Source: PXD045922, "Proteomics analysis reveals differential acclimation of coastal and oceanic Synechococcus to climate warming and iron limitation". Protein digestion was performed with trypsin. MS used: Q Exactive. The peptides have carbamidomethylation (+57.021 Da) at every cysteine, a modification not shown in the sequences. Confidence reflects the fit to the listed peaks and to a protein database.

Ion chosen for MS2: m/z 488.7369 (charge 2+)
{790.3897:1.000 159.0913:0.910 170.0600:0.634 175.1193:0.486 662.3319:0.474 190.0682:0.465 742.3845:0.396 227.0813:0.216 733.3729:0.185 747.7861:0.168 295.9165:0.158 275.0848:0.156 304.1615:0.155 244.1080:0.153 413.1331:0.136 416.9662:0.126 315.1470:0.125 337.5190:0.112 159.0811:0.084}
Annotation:
- 159.0913: immonium W
- 175.1193: y1
- 244.1080: b2
- 304.1615: y2
- 315.1470: b3
- 662.3319: y5
- 733.3729: y6
- 790.3897: y7
Potential peptides:
- WGAMNLER, confident
Elemental formula: C42H65N13O12S; Backbone bonds with an ion: 5 of 7; Measured neutral mass: 975.459 Da; Order taken from the database: M4-L6